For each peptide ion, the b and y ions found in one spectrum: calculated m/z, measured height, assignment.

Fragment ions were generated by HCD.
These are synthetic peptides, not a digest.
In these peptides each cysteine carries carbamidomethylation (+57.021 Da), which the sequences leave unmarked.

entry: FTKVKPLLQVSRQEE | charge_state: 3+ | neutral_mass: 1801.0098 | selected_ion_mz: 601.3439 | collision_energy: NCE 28
Mass,rel_int,Annotation
148.060,13.9,y1
249.123,35.1,b2
277.103,2.5,y2
324.651,1.3,y5^2+
351.221,1.0,b6^2+
374.185,9.1,y6^2+
377.218,7.2,b3
405.162,1.6,y3
407.763,8.1,b7^2+
438.215,7.7,y7^2+
464.305,27.3,b8^2+
476.287,15.9,b4
494.757,7.0,y8^2+
528.334,33.8,b9^2+
561.263,9.2,y4
577.868,18.8,b10^2+
599.825,23.5,y10^2+
604.382,5.6,b5
621.384,2.1,b11^2+
648.295,77.3,y5
663.872,29.1,y11^2+
699.435,5.7,b12^2+
713.407,44.3,y12^2+
747.363,79.3,y6
763.464,5.1,b13^2+
777.454,100.0,y13^2+
814.519,8.0,b7
827.978,40.4,y14^2+
827.986,40.4,b14^2+
875.422,51.6,y7
927.603,10.5,b8
988.506,11.5,y8
1055.661,4.3,b9
1101.590,1.1,y9
1198.643,13.5,y10
$$$$

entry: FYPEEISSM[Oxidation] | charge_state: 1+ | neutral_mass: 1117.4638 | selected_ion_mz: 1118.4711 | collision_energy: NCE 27
Mass,rel_int,Annotation
166.053,4.6,y1
253.085,8.3,y2
311.139,5.5,b2
340.117,10.6,y3
408.192,1.3,b3
453.201,12.3,y4
537.234,3.1,b4
582.244,5.9,y5
666.277,22.1,b5
711.287,1.0,y6
779.361,26.6,b6
808.339,100.0,y7
866.393,6.0,b7
953.425,2.3,b8
971.403,3.5,y8
$$$$

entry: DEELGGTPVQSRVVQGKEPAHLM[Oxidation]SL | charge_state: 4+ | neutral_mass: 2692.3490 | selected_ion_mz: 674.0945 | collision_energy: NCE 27
Mass,rel_int,Annotation
110.071,1.3,Imm-H
132.102,4.4,y1
219.134,2.2,y2
245.077,77.8,b2
366.169,4.8,y3
374.119,75.7,b3
479.253,2.7,y4
487.203,9.9,b4
521.273,2.0,y9^2+
544.225,2.3,b5
549.784,2.5,y10^2+
613.814,1.7,y11^2+
616.312,2.7,y5
664.695,75.7,y18^3+
687.349,2.2,y6
693.355,2.5,b20^3+
698.377,11.9,y19^3+
712.882,3.9,y13^2+
717.384,19.2,y20^3+
736.392,100.0,y21^3+
774.086,38.6,y22^3+
784.402,11.3,y7
817.100,13.2,y23^3+
834.448,5.5,y15^2+
898.478,9.6,y16^2+
913.445,3.7,y8
948.012,3.6,y17^2+
996.538,36.0,y18^2+
1047.062,1.5,y19^2+
1075.573,1.8,y20^2+
1098.561,5.3,y10
1104.084,8.4,y21^2+
1226.620,1.9,y11
$$$$